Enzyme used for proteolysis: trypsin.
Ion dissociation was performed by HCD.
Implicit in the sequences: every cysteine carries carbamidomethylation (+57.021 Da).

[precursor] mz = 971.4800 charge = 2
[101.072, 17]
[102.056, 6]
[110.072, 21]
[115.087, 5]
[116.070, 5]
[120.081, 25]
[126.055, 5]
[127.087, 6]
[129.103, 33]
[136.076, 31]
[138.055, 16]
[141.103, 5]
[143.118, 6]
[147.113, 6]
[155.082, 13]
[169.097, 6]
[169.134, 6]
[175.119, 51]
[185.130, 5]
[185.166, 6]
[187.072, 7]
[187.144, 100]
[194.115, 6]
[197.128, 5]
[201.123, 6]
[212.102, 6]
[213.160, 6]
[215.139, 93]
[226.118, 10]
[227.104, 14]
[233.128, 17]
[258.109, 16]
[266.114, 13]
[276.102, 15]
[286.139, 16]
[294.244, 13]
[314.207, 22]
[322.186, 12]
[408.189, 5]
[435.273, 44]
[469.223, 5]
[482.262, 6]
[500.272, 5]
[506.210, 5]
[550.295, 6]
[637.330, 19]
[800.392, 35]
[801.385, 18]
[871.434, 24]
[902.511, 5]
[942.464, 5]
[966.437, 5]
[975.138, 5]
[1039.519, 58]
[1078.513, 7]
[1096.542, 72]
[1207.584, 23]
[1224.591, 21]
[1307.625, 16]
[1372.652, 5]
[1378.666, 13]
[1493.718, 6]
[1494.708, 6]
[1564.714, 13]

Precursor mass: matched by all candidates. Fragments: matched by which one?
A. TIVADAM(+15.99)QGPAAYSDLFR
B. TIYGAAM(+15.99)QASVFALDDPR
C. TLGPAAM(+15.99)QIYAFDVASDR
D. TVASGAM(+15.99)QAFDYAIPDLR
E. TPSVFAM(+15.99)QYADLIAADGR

Select A (TIVADAM(+15.99)QGPAAYSDLFR).

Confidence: 90%
Peaks accounted for:
  101.072 imm. Q
  120.081 imm. F
  127.087 internal GP-CO
  136.076 imm. Y
  141.103 internal PA-CO
  155.082 internal GP
  169.097 internal PA
  175.119 y1
  185.166 internal IV-CO
  187.072 internal AD
  187.144 a2
  197.128 b2-H2O
  213.160 internal IV
  215.139 b2
  226.118 internal GPA
  258.109 internal ADA
  276.102 internal M(+15.99)Q
  286.139 internal VAD
  314.207 b3
  322.186 y2
  435.273 y3
  482.262 b5-H2O
  500.272 b5
  550.295 y4
  637.330 y5
  800.392 y6
  871.434 y7
  942.464 y8
  1039.519 y9
  1096.542 y10
  1207.584 y11-NH3
  1224.591 y11
  1378.666 y13-CH4SO